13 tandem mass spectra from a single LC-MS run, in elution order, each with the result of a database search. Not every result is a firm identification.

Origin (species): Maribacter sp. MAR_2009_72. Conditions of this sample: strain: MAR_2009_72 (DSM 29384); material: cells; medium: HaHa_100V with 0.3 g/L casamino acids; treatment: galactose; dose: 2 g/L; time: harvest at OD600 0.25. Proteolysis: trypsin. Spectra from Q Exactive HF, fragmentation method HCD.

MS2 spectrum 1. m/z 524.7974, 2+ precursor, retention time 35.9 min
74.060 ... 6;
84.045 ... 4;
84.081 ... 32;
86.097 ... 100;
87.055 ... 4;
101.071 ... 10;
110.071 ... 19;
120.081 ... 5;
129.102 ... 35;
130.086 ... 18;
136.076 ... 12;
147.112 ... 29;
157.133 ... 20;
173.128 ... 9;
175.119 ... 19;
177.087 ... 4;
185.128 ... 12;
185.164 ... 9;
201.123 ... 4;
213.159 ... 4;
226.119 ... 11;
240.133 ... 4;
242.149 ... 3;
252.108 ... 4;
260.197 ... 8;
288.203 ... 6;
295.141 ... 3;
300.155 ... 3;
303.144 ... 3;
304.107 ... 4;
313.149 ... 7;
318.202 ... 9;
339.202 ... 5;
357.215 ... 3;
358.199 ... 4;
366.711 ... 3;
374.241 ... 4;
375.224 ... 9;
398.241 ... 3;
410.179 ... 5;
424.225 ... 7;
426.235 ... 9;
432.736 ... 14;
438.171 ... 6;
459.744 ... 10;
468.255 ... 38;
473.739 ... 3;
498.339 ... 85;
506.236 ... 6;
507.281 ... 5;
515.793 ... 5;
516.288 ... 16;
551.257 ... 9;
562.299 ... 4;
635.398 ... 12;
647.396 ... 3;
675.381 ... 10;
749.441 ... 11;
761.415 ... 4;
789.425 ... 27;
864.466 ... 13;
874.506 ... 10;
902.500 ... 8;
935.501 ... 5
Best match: IADNHPIIR [99%]
Monoisotopic mass: 1047.5825 Da
Precursor mass error: -2.2 ppm
Backbone bonds with an ion: 7 of 8
Residues whose order the peaks leave open: P6-I7
Identified fragments: 86.10 is L/I immonium; 87.06 is N immonium; 110.07 is H immonium; 157.13 is a2; 175.12 is y1; 185.13 is b2; 252.11 is internal NH; 288.20 is y2; 300.16 is b3; 318.20 is y5++; 366.71 is y6-NH3++; 375.22 is y6++; 424.23 is y7-NH3++; 432.74 is y7++; 438.17 is internal ADNH; 459.74 is y8-NH3++; 468.26 is y8++; 498.34 is y4; 515.79 is precursor-H2O++; 516.29 is precursor-NH3++; 551.26 is b5; 635.40 is y5; 749.44 is y6; 864.47 is y7; 935.50 is y8

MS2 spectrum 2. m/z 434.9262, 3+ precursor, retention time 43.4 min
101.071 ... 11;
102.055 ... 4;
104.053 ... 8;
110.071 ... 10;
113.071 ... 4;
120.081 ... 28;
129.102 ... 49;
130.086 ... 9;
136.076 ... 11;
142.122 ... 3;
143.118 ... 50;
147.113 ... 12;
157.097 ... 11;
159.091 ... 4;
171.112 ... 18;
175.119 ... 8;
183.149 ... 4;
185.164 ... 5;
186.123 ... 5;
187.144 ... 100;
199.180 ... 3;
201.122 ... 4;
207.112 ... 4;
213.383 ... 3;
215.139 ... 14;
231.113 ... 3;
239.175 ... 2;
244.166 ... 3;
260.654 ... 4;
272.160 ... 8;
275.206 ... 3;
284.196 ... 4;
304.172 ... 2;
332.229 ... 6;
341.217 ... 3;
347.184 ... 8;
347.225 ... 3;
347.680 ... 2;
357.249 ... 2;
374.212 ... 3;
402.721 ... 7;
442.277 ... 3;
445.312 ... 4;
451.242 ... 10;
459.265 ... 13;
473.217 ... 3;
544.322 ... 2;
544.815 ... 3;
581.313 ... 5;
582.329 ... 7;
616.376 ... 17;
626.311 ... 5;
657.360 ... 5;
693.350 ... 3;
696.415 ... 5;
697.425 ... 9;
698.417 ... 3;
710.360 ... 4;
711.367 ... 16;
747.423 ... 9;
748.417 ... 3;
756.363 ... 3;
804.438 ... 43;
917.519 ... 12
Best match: TLGIIGMGNIGKK isolated at M+1 [99%]
Monoisotopic mass: 1300.7537 Da
Backbone bonds with an ion: 10 of 12
Residues whose order the peaks leave open: T1-L2, G8-N9
Identified fragments: 104.05 is M immonium; 129.10 is y1-H2O; 130.09 is y1-NH3; 143.12 is internal LG-CO; 147.11 is y1; 171.11 is internal LG; 186.12 is internal GK; 187.14 is a2; 215.14 is b2; 244.17 is a3; 272.16 is b3; 275.21 is y2; 284.20 is internal LGI; 332.23 is y3; 341.22 is internal GIIG; 374.21 is y7++; 402.72 is y8++; 445.31 is y4; 459.27 is y9++; 544.32 is y11++; 616.38 is y6; 747.42 is y7; 804.44 is y8; 917.52 is y9

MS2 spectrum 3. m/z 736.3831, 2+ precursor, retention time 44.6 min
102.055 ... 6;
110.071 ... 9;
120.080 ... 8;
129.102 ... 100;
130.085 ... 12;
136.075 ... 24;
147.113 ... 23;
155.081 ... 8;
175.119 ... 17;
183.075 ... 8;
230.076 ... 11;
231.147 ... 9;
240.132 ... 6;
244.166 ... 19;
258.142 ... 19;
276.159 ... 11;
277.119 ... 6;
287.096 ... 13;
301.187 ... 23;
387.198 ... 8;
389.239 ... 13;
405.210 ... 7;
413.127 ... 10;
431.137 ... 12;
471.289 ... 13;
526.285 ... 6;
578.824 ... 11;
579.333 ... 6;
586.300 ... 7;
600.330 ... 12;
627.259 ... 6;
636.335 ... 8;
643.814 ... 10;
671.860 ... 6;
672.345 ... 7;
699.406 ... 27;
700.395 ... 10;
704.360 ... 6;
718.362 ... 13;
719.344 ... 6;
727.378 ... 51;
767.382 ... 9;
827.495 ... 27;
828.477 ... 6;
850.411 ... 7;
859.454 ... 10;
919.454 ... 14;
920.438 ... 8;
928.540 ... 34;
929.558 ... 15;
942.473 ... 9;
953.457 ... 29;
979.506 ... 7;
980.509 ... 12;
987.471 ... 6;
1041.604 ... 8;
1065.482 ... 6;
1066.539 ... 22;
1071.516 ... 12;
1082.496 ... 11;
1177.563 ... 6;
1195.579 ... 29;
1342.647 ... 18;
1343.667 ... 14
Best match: KFELGETNYLEK isolated at M+1 [99%]
Monoisotopic mass: 1469.7402 Da
Backbone bonds with an ion: 8 of 11
Residues whose order the peaks leave open: F2-E3, G5-E6, T7-N8
Identified fragments: 102.06 is E immonium; 120.08 is F immonium; 129.10 is y1-H2O; 130.09 is y1-NH3; 136.08 is Y immonium; 147.11 is y1; 258.14 is y2-H2O; 276.16 is y2; 387.20 is b3-H2O; 389.24 is y3; 405.21 is b3; 704.36 is b6; 767.38 is y6; 919.45 is b8; 953.46 is y8; 1065.48 is b9-NH3; 1066.54 is y9; 1082.50 is b9; 1177.56 is y10-H2O; 1195.58 is b10; 1342.65 is y11

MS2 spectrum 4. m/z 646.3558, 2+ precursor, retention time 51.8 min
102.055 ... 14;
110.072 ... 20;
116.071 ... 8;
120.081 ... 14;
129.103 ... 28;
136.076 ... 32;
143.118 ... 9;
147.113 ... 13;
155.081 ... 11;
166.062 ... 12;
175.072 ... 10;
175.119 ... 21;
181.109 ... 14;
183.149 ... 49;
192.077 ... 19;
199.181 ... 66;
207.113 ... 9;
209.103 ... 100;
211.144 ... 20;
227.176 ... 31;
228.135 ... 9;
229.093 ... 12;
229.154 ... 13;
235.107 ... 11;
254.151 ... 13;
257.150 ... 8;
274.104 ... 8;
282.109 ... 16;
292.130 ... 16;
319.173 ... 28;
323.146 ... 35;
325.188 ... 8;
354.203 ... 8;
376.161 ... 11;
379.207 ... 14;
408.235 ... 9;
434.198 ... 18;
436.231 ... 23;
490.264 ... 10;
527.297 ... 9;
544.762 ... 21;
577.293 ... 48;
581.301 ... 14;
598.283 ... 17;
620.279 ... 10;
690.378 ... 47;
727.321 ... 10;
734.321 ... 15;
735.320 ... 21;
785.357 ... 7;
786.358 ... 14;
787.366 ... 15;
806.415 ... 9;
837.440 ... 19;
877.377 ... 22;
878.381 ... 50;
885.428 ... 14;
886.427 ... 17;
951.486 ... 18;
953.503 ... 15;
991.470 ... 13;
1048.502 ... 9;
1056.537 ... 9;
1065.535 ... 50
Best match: LLNNFISATE[Methyl]R [45%]; LINNFISATE[Methyl]R [45%]
Identified fragments, taking the likeliest candidate: 120.08 is F immonium; 175.12 is y1; 199.18 is a2; 227.18 is b2; 376.16 is internal NNF; 490.26 is y4; 577.29 is y5; 581.30 is y10-NH3++; 690.38 is y6; 837.44 is y7; 951.49 is y8; 1048.50 is y9-NH3; 1065.54 is y9

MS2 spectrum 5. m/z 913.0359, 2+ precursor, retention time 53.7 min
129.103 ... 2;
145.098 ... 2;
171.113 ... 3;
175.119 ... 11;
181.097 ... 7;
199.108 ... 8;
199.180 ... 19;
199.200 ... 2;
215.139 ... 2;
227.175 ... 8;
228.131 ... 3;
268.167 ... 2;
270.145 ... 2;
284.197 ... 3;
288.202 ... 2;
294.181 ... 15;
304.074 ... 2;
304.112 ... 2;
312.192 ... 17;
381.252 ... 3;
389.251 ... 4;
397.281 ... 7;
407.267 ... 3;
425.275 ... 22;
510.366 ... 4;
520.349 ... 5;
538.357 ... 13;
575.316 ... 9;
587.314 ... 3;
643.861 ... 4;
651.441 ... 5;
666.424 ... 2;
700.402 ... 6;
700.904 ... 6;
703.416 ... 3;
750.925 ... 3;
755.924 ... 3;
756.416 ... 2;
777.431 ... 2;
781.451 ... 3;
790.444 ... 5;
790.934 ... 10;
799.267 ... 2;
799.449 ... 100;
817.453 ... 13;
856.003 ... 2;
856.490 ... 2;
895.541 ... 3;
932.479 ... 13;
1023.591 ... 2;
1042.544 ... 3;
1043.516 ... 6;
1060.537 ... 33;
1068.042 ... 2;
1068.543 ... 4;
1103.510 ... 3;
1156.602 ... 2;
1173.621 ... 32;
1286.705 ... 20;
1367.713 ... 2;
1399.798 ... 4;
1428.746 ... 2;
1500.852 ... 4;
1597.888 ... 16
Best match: LIPTLLIQDNKGETLR isolated at M+1 [99%]
Monoisotopic mass: 1823.0516 Da
Backbone bonds with an ion: 14 of 15
Residues whose order the peaks leave open: G12-E13
Identified fragments: 171.11 is internal PT-CO; 175.12 is y1; 181.10 is internal PT-H2O; 199.11 is internal PT; 199.18 is a2; 215.14 is internal TL; 227.18 is b2; 288.20 is y2; 294.18 is internal IPT-H2O; 312.19 is internal IPT; 389.25 is y3; 397.28 is a4; 407.27 is b4-H2O; 425.28 is b4; 510.37 is a5; 520.35 is b5-H2O; 538.36 is b5; 575.32 is y5; 587.31 is y10++; 643.86 is y11++; 651.44 is b6; 700.40 is y12++; 700.90 is y12++ iso1; 703.42 is y6; 750.93 is y13++; 790.44 is y14-H2O++; 790.93 is y14-NH3++; 799.45 is y14++; 817.45 is y7; 856.00 is y15++; 932.48 is y8; 1043.52 is y9-NH3; 1060.54 is y9; 1156.60 is y10-NH3; 1173.62 is y10; 1286.71 is y11; 1399.80 is y12; 1500.85 is y13; 1597.89 is y14

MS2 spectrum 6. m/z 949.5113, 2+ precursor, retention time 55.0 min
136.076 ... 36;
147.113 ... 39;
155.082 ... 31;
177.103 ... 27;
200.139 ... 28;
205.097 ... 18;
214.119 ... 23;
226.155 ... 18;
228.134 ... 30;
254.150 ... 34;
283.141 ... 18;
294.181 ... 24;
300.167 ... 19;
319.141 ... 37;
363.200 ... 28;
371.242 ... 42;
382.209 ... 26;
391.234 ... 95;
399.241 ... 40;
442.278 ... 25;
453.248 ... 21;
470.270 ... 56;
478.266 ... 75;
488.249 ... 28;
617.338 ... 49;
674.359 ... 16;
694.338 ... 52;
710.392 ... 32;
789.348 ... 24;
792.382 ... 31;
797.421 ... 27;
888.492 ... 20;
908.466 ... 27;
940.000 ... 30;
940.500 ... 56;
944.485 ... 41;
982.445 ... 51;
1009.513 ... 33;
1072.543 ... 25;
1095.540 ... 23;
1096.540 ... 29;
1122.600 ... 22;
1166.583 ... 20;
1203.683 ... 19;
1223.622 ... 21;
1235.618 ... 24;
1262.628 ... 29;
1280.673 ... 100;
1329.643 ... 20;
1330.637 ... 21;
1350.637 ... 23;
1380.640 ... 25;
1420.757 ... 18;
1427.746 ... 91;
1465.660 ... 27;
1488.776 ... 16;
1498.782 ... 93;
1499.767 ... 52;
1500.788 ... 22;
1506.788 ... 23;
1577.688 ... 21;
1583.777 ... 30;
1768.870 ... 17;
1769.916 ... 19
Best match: KGNVAFGTLTTISESPFK isolated at M+1 [99%]
Monoisotopic mass: 1895.9993 Da
Backbone bonds with an ion: 13 of 17
Residues whose order the peaks leave open: K1-N3, T11-I12, S13-E14
Identified fragments: 147.11 is y1; 177.10 is internal FG-CO; 205.10 is internal FG; 214.12 is internal NV; 283.14 is b3-NH3; 294.18 is y2; 300.17 is b3; 371.24 is a4; 382.21 is b4-NH3; 391.23 is y3; 399.24 is b4; 442.28 is a5; 453.25 is b5-NH3; 470.27 is b5; 478.27 is y4; 617.34 is b6; 674.36 is b7; 694.34 is y6; 710.39 is b14++; 888.49 is b9; 908.47 is y8; 940.00 is precursor-H2O++; 940.50 is precursor-NH3++; 1009.51 is y9; 1122.60 is y10; 1203.68 is b12; 1280.67 is y12; 1427.75 is y13; 1488.78 is b15-H2O; 1498.78 is y14; 1506.79 is b15

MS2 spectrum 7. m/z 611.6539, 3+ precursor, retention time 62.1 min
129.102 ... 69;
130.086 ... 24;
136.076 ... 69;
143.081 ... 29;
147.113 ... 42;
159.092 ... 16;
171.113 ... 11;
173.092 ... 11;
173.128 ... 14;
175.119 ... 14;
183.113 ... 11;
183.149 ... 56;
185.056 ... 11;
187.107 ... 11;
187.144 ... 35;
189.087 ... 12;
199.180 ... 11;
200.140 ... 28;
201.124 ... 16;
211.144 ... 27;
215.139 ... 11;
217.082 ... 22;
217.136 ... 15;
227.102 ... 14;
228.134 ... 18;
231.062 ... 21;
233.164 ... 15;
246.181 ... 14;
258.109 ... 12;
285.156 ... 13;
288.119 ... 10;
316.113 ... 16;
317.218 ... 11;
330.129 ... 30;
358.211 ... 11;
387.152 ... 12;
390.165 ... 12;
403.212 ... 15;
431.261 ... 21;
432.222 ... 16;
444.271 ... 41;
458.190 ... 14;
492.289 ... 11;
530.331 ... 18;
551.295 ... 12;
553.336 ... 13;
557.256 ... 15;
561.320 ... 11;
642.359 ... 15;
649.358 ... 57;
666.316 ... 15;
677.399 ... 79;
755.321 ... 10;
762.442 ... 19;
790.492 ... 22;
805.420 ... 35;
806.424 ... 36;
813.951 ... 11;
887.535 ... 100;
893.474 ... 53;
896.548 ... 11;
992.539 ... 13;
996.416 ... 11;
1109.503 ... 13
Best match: AAEDAVSEATPIFVNAVK isolated at M+1 [99%]
Monoisotopic mass: 1830.9363 Da
Backbone bonds with an ion: 11 of 17
Residues whose order the peaks leave open: E3-D4, S7-T10, P11-I12
Identified fragments: 129.10 is y1-H2O; 130.09 is y1-NH3; 143.08 is b2; 147.11 is y1; 246.18 is y2; 285.16 is internal VNA; 288.12 is internal SEA; 316.11 is internal AED; 317.22 is y3; 358.21 is internal PIF; 387.15 is b4; 431.26 is y4; 432.22 is internal FVNA; 444.27 is y8++; 458.19 is b5; 530.33 is y5; 557.26 is b6; 642.36 is internal PIFVNA; 677.40 is y6; 755.32 is b8-H2O; 887.54 is y8

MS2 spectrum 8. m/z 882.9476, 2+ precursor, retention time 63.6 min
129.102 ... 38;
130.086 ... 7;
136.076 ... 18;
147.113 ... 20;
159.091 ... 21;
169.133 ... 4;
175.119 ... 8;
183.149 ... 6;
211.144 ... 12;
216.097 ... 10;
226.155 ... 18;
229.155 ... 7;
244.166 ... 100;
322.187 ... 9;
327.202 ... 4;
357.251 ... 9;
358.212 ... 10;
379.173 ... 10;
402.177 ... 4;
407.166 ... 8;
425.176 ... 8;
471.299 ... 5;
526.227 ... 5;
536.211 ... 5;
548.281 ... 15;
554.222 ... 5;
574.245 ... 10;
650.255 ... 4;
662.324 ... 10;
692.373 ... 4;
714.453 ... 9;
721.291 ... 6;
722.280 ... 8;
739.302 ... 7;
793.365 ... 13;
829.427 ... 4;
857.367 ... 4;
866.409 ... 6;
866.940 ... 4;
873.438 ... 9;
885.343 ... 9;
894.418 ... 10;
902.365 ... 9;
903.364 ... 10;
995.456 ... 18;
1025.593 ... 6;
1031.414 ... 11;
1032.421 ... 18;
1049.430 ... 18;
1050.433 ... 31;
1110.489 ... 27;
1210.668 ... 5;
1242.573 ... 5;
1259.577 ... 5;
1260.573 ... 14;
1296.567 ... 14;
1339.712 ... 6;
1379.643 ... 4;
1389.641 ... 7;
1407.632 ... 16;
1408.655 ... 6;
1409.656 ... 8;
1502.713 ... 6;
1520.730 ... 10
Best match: ETGHENAYFPLFIPK isolated at M+2 [99%]
Monoisotopic mass: 1761.8726 Da
Backbone bonds with an ion: 9 of 14
Residues whose order the peaks leave open: E1-H4, N6-A7, P10-L11
Identified fragments: 129.10 is y1-H2O; 130.09 is y1-NH3; 136.08 is Y immonium; 147.11 is y1; 183.15 is internal PL-CO; 211.14 is internal PL; 226.16 is y2-H2O; 244.17 is y2; 357.25 is y3; 358.21 is internal FPL; 407.17 is b4-H2O; 425.18 is b4; 471.30 is internal PLFI; 526.23 is a5; 536.21 is b5-H2O; 554.22 is b5; 650.26 is b6-H2O; 714.45 is y6; 721.29 is b7-H2O; 722.28 is b7-NH3; 739.30 is b7; 873.44 is precursor-NH3++; 885.34 is b8-NH3; 902.37 is b8; 903.36 is b8 iso1; 1031.41 is b9-H2O; 1032.42 is b9-NH3; 1049.43 is b9; 1050.43 is b9 iso1; 1259.58 is b11; 1260.57 is b11 iso1; 1502.71 is b13-NH3

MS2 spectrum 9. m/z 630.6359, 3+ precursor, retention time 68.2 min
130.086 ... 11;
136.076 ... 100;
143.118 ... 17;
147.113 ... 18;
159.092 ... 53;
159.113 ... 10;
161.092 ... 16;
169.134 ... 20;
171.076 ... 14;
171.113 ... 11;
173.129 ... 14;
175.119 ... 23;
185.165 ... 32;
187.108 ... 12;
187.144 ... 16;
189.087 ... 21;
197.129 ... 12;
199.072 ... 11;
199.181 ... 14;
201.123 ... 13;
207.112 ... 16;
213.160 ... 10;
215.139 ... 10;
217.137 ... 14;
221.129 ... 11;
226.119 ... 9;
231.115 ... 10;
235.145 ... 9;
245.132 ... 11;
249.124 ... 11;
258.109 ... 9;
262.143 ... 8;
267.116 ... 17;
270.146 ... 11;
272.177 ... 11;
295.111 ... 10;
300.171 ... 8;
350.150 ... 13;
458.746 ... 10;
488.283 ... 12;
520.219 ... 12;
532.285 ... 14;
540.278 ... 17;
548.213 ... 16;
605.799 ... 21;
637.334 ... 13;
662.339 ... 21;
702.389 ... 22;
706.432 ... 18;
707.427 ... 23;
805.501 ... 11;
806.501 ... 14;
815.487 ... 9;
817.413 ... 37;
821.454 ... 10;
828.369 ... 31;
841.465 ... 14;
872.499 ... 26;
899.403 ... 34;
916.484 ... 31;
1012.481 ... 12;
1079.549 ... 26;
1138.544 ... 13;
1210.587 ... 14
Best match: ESYWLMYVDAVNKDR isolated at M+1 [99%]
Monoisotopic mass: 1887.8825 Da
Backbone bonds with an ion: 8 of 14
Residues whose order the peaks leave open: E1-W4, A10-V11, N12-D14
Identified fragments: 136.08 is Y immonium; 159.09 is W immonium; 175.12 is y1; 189.09 is a2; 199.07 is b2-H2O; 458.75 is y8++; 532.29 is y4; 540.28 is y9++; 548.21 is b4-H2O; 605.80 is y10++; 662.34 is y11++; 702.39 is y6; 817.41 is y7; 916.48 is y8; 1079.55 is y9; 1210.59 is y10

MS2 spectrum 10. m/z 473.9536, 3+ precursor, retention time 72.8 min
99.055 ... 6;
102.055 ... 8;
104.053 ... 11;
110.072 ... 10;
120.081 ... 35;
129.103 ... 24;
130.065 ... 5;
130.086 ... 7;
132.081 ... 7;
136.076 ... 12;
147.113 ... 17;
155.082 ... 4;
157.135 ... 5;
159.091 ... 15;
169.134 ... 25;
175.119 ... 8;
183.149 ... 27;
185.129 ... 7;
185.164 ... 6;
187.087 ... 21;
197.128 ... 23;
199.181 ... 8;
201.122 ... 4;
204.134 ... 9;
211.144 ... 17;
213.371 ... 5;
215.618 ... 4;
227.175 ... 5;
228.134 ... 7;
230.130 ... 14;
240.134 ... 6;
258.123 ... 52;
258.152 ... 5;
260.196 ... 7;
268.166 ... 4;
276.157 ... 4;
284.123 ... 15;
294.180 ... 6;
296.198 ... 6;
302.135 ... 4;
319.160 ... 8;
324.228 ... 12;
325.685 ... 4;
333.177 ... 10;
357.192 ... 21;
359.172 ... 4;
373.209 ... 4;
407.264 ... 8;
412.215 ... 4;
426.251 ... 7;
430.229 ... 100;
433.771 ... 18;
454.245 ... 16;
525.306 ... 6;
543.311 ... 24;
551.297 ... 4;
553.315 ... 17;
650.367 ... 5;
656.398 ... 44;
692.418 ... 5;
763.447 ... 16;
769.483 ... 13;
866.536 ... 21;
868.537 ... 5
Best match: AWVPVPILLPGEK isolated at M+1 [99%]
Monoisotopic mass: 1417.8333 Da
Backbone bonds with an ion: 11 of 12
Residues whose order the peaks leave open: A1-W2
Identified fragments: 102.06 is E immonium; 129.10 is y1-H2O; 130.09 is y1-NH3; 147.11 is y1; 155.08 is internal PG; 159.09 is W immonium; 169.13 is internal VP-CO; 183.15 is internal PI-CO; 197.13 is internal VP; 199.18 is internal IL-CO; 211.14 is internal PI; 215.62 is y4++; 227.18 is internal IL; 230.13 is a2; 258.12 is b2; 268.17 is internal LPG; 276.16 is y2; 284.12 is internal PGE; 294.18 is internal PVP; 296.20 is internal VPV; 324.23 is internal PIL; 333.18 is y3; 357.19 is b3; 407.26 is internal PVPI; 412.22 is y4-H2O; 426.25 is a4; 430.23 is y4; 433.77 is y8++; 454.25 is b4; 525.31 is y5-H2O; 543.31 is y5; 553.32 is b5; 650.37 is b6; 656.40 is y6; 763.45 is b7; 769.48 is y7; 866.54 is y8

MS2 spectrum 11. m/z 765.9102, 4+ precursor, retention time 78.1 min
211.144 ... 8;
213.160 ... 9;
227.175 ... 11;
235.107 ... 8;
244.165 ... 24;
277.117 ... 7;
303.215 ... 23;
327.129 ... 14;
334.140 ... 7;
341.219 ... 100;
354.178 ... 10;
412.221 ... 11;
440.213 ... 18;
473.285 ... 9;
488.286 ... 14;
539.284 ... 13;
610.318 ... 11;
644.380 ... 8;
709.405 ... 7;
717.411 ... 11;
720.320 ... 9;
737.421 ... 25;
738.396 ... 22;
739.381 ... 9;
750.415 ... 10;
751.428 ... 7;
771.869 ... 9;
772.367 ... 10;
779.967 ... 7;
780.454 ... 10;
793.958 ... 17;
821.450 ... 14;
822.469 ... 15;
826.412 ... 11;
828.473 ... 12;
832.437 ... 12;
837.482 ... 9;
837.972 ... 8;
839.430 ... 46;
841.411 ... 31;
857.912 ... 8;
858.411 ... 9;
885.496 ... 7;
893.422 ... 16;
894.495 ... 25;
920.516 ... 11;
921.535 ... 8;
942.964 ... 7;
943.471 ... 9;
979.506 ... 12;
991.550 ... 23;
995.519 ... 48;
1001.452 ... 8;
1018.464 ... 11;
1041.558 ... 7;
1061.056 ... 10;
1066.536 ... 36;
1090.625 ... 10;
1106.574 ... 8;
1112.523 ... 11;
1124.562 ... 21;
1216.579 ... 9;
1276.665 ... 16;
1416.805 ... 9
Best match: GEGKPIIILHGLMGGLSNFEGVTSYFPPK isolated at M+2 [90%]
Monoisotopic mass: 3057.5998 Da
Backbone bonds with an ion: 12 of 28
Residues whose order the peaks leave open: G1-G14, T23-Y25, P28-K29
Identified fragments: 211.14 is internal PI; 227.18 is internal II; 244.17 is y2; 277.12 is internal FE; 334.14 is internal FEG; 341.22 is y3; 354.18 is b4-H2O; 412.22 is internal EGKP; 488.29 is y4; 737.42 is b15++; 793.96 is b16++; 828.47 is b17-H2O++; 837.48 is b17++; 839.43 is y7; 841.41 is y16-H2O++; 885.50 is b18-H2O++; 894.50 is b18++; 995.52 is y9; 1061.06 is b21++; 1124.56 is y10; 1416.81 is b14

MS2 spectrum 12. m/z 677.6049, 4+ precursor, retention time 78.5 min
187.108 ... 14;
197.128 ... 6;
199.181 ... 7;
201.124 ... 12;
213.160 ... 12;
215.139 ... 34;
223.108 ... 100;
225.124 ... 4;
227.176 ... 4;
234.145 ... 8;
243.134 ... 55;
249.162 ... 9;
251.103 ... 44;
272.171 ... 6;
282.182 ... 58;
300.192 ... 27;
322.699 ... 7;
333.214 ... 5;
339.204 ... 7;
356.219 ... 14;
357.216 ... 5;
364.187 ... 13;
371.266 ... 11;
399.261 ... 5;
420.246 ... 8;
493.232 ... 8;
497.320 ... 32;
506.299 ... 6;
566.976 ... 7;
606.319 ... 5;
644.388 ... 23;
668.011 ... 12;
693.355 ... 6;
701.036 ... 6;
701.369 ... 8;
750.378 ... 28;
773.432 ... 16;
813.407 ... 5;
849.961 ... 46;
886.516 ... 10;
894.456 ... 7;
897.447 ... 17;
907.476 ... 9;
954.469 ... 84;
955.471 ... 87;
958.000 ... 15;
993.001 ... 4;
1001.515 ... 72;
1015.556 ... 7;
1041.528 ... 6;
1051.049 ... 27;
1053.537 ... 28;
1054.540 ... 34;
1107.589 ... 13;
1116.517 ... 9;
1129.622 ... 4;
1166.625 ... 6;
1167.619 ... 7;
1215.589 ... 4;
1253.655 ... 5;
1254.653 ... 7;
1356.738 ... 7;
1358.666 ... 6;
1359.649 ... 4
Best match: SYLELVSTDWRPMIEIEFPKPR isolated at M+1 [99%]
Monoisotopic mass: 2705.3887 Da
Backbone bonds with an ion: 15 of 21
Residues whose order the peaks leave open: S1-Y2, W10-R11, P12-I14, P19-K20, P21-R22
Identified fragments: 187.11 is internal VS; 213.16 is internal LV; 215.14 is internal LE-CO; 223.11 is a2; 225.12 is internal LE-H2O; 243.13 is internal LE; 249.16 is y4++; 251.10 is b2; 272.17 is y2; 282.18 is internal LVS-H2O; 300.19 is internal LVS; 322.70 is y5++; 356.22 is internal LEL; 364.19 is b3; 493.23 is b4; 497.32 is y4; 566.98 is y13+++; 606.32 is b5; 644.39 is y5; 668.01 is y16+++; 701.04 is y17+++; 701.37 is y17+++ iso1; 773.43 is y6; 849.96 is y13++; 886.52 is y7; 907.48 is y14++; 958.00 is y15++; 993.00 is y16-NH3++; 1001.52 is y16++; 1015.56 is y8; 1051.05 is y17++; 1107.59 is y18++; 1356.74 is y11

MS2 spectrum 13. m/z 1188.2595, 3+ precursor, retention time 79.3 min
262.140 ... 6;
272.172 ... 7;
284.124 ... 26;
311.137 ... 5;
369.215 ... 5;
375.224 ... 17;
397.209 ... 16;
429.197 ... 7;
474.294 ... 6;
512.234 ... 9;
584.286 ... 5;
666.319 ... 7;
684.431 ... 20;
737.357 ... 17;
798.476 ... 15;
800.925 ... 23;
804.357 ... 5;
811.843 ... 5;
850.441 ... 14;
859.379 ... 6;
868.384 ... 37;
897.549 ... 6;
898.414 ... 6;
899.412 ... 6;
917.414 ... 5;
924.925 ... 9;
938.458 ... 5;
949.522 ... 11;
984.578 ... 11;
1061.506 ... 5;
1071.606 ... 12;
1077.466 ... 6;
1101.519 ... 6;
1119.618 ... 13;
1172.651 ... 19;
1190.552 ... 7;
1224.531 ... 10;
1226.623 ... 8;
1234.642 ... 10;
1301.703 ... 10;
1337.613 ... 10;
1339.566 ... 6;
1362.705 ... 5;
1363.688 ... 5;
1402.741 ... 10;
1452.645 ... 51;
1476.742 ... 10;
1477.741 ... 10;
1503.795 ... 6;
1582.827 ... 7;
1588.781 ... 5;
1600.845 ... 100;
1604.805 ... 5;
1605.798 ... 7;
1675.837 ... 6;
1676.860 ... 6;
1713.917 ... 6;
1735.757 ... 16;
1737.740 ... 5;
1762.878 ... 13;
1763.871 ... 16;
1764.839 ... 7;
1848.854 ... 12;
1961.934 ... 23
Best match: LDFGASGIHYEFDPGEIIPTTETSSVNPLVLDK isolated at M+1 [99%]
Monoisotopic mass: 3560.7563 Da
Backbone bonds with an ion: 19 of 32
Residues whose order the peaks leave open: L1-Y10, P14-E16, P28-L29, D32-K33
Identified fragments: 262.14 is y2; 284.12 is internal PGE; 375.22 is y3; 397.21 is internal PGEI; 429.20 is internal PTTE; 474.29 is y4; 684.43 is y6; 798.48 is y7; 800.93 is y15++; 859.38 is b16-H2O++; 868.38 is b16++; 897.55 is y8; 924.93 is b17++; 984.58 is y9; 1061.51 is b10; 1071.61 is y10; 1172.65 is y11; 1190.55 is b11; 1301.70 is y12; 1337.61 is b12; 1402.74 is y13; 1452.65 is b13; 1477.74 is y27-NH3++; 1503.80 is y14; 1582.83 is y15-H2O; 1600.85 is y15; 1713.92 is y16; 1735.76 is b16; 1848.85 is b17; 1961.93 is b18